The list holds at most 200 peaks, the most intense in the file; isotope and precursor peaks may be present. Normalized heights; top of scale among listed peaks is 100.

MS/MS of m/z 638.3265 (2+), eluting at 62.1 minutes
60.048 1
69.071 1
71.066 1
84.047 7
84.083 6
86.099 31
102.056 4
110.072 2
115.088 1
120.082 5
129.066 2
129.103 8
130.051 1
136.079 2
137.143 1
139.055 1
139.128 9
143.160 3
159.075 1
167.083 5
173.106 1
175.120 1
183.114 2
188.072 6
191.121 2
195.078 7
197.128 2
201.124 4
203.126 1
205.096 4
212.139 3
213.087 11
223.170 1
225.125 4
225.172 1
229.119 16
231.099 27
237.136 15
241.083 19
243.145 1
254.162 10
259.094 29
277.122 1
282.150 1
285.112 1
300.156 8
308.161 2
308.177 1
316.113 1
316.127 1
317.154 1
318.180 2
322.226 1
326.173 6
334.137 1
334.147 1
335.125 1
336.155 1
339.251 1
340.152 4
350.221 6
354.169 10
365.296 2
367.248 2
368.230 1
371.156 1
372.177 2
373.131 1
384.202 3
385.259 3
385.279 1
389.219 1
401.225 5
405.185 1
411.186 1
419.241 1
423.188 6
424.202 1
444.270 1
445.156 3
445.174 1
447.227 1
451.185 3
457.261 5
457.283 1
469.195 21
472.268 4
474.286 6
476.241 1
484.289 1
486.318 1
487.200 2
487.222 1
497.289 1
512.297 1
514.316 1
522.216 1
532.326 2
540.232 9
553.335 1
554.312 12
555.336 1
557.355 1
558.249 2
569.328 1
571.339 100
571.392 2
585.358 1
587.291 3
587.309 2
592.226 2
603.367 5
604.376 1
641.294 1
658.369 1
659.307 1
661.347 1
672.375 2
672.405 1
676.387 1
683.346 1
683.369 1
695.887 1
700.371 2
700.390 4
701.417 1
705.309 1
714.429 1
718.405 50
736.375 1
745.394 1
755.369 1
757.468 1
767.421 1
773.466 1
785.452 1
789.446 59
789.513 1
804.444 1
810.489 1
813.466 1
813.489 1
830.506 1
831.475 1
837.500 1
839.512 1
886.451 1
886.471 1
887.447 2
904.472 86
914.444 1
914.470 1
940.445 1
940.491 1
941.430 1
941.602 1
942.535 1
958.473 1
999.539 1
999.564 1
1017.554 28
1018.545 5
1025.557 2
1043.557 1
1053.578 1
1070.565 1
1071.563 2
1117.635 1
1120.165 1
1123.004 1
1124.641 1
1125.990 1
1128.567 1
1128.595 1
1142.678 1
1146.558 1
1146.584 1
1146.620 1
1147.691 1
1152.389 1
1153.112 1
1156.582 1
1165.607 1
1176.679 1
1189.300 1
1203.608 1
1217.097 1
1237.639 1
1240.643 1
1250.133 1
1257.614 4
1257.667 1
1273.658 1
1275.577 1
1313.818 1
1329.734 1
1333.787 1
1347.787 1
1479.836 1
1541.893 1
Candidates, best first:
* EEIDAFPRLW (0.99)
PTMs: none
Elemental formula: C60H86N14O17
Matched intensity: 69%
Bond coverage: 9 of 9
Protein's organism: Homo sapiens
Measured neutral mass: 1274.638 Da
Matched peaks: y1 at 205.096 | y2 at 318.180 | y3 at 474.286 | y4 at 571.339 | y5 at 718.405 | y6 at 789.446 | y7 at 904.472 | y8 at 1017.554 | y9 at 1146.584 | b2 at 259.094 | b3 at 372.177 | b4 at 487.200 | b5 at 558.249 | b6 at 705.309 | b8 at 958.473 | b9 at 1071.563 | y3-NH3 at 457.261 | y4-NH3 at 554.312 | y7-H2O at 886.471 | y7-NH3 at 887.447 | y8-H2O at 999.539 | y9-H2O at 1128.595 | b2-H2O at 241.083 | b3-H2O at 354.169 | b4-H2O at 469.195 | b5-H2O at 540.232 | b8-H2O at 940.445 | b8-NH3 at 941.430 | a1 at 102.056 | a2 at 231.099 | a9 at 1043.557 | int(ID-CO) at 201.124 | int(ID) at 229.119 | int(PR) at 254.162 | int(IDA) at 300.156 | int(PRL) at 367.248 | int(IDAF) at 447.227 | int(AFPR) at 472.268 | int(FPRL) at 514.316 | imm(L/I) at 86.099 | imm(F) at 120.082

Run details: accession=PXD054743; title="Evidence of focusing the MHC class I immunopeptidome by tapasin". The sample under study is from Homo sapiens. Conditions of this sample: strain: LCL 721.220; material: B-lymphoblast cell line; genotype: HLA-B*44:02 with tapasin; extract: MHC class I immunoaffinity purified peptides, acid eluted; fraction: 7. The peptides under study were measured in the absence of a protease digestion step. Acquisition instrument: TripleTOF 5600.